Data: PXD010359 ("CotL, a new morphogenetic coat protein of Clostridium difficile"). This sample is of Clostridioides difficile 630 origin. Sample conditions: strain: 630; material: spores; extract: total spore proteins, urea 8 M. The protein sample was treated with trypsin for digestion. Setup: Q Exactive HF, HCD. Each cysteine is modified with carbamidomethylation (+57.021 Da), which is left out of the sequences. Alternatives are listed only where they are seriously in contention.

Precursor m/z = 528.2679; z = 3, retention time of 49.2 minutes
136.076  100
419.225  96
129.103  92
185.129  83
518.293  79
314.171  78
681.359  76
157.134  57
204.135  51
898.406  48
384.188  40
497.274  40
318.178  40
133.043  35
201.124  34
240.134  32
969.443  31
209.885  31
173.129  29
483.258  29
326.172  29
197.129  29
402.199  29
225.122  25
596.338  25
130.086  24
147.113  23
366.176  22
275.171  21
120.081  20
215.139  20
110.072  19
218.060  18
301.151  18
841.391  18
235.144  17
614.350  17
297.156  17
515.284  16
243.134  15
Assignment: ISGVGTVAGCYVTNGK
Confidence in the match: secure
Elemental formula: C67H111N19O23S; Monoisotopic mass: 1581.7821 Da; Explained intensity: 64%; Cleavages seen: 11 of 15; Protein match: Translation initiation factor IF-2 (infB, Q18BH4); Position in protein: 563-578; Species: Clostridioides difficile; Residues whose order the peaks leave open: I1-S2, G3-T6
Peak identities: 147.113 y1 | 204.135 y2 | 318.178 y3 | 419.225 y4 | 518.293 y5 | 681.359 y6 | 841.391 y7 | 898.406 y8 | 969.443 y9 | 201.124 b2 | 515.284 b6 | 614.350 b7 | 129.103 y1-H2O | 130.086 y1-NH3 | 301.151 y3-NH3 | 402.199 y4-NH3 | 240.134 b3-H2O | 497.274 b6-H2O | 596.338 b7-H2O | 173.129 a2 | 218.060 int GC | 133.043 immonium C(cam) | 136.076 immonium Y